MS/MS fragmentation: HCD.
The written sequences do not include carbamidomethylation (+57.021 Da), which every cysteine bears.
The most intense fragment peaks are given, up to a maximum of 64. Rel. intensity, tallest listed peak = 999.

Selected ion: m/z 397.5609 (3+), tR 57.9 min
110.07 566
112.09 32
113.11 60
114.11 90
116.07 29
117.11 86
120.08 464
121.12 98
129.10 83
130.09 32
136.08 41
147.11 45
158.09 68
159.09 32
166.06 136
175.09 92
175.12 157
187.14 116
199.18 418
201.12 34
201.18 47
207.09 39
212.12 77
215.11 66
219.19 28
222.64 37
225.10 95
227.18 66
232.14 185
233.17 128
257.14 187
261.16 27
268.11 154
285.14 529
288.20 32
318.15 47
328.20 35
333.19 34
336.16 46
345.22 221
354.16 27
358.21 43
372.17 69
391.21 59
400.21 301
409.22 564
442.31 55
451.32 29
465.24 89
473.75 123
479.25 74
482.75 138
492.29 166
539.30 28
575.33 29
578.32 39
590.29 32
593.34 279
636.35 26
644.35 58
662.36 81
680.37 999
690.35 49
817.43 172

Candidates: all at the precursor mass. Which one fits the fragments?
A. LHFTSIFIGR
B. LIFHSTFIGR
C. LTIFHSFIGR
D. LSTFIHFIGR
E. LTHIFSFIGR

B; LIFHSTFIGR.

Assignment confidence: 99%
Peak assignments: 175.12 is y1, 232.14 is y2, 345.22 is y3, 492.29 is y4, 593.34 is y5, 680.37 is y6, 817.43 is y7, 409.22 is y7++, 482.75 is y8++, 539.30 is y9++, 227.18 is b2, 158.09 is y1-NH3, 215.11 is y2-NH3, 328.20 is y3-NH3, 575.33 is y5-H2O, 662.36 is y6-H2O, 400.21 is y7-H2O++, 473.75 is y8-H2O++, 199.18 is a2, 207.09 is internal-HS-H2O, 225.10 is internal-HS, 233.17 is internal-IF-CO, 257.14 is internal-FH-CO, 261.16 is internal-IF, 285.14 is internal-FH, 318.15 is internal-STF-H2O, 336.16 is internal-STF, 354.16 is internal-FHS-H2O, 372.17 is internal-FHS, 110.07 is imm H, 112.09 is imm R-NH3, 120.08 is imm F